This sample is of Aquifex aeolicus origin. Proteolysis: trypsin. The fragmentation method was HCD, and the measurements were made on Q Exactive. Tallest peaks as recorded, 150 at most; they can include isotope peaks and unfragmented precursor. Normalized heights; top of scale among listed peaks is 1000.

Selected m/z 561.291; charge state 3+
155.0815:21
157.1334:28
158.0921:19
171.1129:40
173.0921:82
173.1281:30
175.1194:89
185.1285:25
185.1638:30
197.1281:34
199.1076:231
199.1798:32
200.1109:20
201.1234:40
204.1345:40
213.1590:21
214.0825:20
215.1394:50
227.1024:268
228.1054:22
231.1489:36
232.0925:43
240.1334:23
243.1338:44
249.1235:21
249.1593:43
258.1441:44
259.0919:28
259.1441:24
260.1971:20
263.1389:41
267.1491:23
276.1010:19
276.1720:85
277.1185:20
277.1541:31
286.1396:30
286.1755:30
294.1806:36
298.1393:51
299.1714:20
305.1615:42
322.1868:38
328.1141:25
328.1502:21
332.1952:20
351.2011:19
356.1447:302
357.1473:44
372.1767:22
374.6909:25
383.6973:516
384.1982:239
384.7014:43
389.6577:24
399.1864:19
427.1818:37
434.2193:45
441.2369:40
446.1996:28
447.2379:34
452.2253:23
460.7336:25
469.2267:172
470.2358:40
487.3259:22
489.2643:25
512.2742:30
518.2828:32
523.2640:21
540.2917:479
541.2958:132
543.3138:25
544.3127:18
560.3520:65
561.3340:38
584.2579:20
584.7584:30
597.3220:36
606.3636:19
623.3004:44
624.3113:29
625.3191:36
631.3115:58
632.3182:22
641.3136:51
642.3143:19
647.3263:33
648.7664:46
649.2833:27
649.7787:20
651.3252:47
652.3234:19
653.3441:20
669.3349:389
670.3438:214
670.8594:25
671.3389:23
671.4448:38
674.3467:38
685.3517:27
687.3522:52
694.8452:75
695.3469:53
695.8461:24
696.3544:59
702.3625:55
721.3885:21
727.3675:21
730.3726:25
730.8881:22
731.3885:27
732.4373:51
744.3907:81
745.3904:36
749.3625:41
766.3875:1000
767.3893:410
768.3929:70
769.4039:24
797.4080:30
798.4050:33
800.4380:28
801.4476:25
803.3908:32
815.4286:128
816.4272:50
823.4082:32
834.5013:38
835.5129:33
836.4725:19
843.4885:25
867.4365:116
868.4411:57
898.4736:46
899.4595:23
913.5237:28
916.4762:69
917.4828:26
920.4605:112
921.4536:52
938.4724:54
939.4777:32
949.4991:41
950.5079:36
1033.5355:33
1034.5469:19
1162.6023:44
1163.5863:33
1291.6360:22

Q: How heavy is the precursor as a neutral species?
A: 1680.851 Da; that is (m/z − 1.00728) times 3.

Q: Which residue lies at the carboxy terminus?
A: Arginine, symbol R.

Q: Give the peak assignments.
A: 175.12: y(1) | 322.19: y(2) | 540.29: y(4) | 669.33: y(5) | 766.39: y(6) | 383.70: y(6)²⁺ | 867.44: y(7) | 434.22: y(7)²⁺ | 938.47: y(8) | 276.17: b(2) | 631.31: b(5) | 744.39: b(6) | 815.43: b(7) | 916.48: b(8) | 158.09: y(1)-NH3 | 305.16: y(2)-NH3 | 452.23: y(3)-NH3 | 523.26: y(4)-NH3 | 651.33: y(5)-H2O | 749.36: y(6)-NH3 | 374.69: y(6)-H2O²⁺ | 920.46: y(8)-H2O | 460.73: y(8)-H2O²⁺ | 1291.64: y(11)-H2O | 694.85: y(12)-H2O²⁺ | 259.14: b(2)-NH3 | 727.37: b(6)-NH3 | 798.41: b(7)-NH3 | 898.47: b(8)-H2O | 155.08: internal AT-H2O | 157.13: internal LA-CO | 171.11: internal TP-CO | 173.09: internal AT | 185.13: internal LA | 199.11: internal TP | 215.14: internal EL-CO | 227.10: internal PE | 243.13: internal EL | 259.09: internal EE | 286.18: internal LAT | 298.14: internal PEA | 328.15: internal TPE | 356.14: internal PEE | 372.18: internal EEL | 399.19: internal ATPE | 469.23: internal PEEL | 641.31: internal PEELAT | 200.11: internal TP M+1 | 228.11: internal PE M+1 | 357.15: internal PEE M+1 | 384.20: y(6)²⁺ M+1 | 384.70: y(6)²⁺ M+2 | 541.30: y(4) M+1 | 632.32: b(5) M+1 | 642.31: internal PEELAT M+1 | 652.32: y(5)-H2O M+1 | 670.34: y(5) M+1 | 695.35: y(12)-H2O²⁺ M+1 | 695.85: y(12)-H2O²⁺ M+2 | 745.39: b(6) M+1 | 767.39: y(6) M+1 | 768.39: y(6) M+2 | 816.43: b(7) M+1 | 868.44: y(7) M+1 | 917.48: b(8) M+1 | 939.48: y(8) M+1

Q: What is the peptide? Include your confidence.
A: FKPEELATPEAFFR
Posterior probability: 0.99

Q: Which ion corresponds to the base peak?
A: That peak, m/z 766.3875, is y(6): the last 6 residues (PEAFFR), charge 1+.

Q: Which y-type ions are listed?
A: y1, y2, y4, y5, y6, y7 and y8.

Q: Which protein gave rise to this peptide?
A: NAD-dependent protein deacylase (cobB, O67919), residues 33 to 46.

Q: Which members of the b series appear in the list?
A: b2, b5, b6, b7 and b8.